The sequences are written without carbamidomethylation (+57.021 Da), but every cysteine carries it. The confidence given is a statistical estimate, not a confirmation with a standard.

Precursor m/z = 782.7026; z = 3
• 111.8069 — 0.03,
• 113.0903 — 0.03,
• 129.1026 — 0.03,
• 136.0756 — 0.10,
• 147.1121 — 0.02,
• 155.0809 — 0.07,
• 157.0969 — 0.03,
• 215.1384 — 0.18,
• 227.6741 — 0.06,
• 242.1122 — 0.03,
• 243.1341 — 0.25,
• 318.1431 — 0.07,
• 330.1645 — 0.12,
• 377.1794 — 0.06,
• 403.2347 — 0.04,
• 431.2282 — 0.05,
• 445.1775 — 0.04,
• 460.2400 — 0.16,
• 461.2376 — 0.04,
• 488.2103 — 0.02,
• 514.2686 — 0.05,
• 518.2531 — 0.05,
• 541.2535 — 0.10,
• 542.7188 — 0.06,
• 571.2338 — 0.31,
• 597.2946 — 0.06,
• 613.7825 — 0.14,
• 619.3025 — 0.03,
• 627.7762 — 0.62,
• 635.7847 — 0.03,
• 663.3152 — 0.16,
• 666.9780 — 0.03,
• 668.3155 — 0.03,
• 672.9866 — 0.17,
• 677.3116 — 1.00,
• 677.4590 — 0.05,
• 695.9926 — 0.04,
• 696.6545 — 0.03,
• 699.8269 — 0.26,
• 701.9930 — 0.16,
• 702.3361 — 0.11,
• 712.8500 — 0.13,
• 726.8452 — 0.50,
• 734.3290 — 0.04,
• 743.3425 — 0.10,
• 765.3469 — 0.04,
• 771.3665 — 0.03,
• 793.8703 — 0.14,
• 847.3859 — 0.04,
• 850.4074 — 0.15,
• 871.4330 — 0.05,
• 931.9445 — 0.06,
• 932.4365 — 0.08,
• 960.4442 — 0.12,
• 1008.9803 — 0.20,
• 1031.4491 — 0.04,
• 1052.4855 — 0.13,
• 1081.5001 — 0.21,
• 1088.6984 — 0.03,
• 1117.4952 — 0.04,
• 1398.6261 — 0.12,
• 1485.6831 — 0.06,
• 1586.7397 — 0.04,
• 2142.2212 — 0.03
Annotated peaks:
- 147.1121: y1
- 460.2400: y4
- 597.2946: y5
- 847.3859: y7
- 1081.5001: y9
- 541.2535: y9 2+
- 1398.6261: y12
- 699.8269: y12 2+
- 1485.6831: y13
- 743.3425: y13 2+
- 850.4074: y15 2+
- 931.9445: y16 2+
- 960.4442: y17 2+
- 1008.9803: y18 2+
- 672.9866: y18 3+
- 1052.4855: y19 2+
- 701.9930: y19 3+
- 243.1341: b2
- 330.1645: b3
- 1586.7397: b15
- 793.8703: b15 2+
- 129.1026: y1-H2O
- 613.7825: y10-H2O 2+
- 734.3290: y13-H2O 2+
- 215.1384: a2
- 242.1122: internal-SPG
- 318.1431: internal-PGY
- 431.2282: internal-PGYL
- 619.3025: internal-PGYLTS
- 136.0756: imm Y
Ranking:
  IESPGYLTSPGYPHSYHPSEK - confident
Elemental formula: C107H152N26O34
Monoisotopic mass: 2345.0964 Da
Precursor error: -4.5 ppm
Share of listed intensity explained: 46%
Bond coverage: 13 of 20
Protein's organism: Homo sapiens
Order taken from the database: I1-E2, L7-T8, P10-Y12, P13-H14, P18-E20

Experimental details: Origin (species): Homo sapiens. The sample: material: colon biopsy tissue; clinical group: severe ulcerative colitis; treatment: none (no infliximab history). The peptides result from digestion with trypsin. Acquisition: HCD on Orbitrap Exploris 480.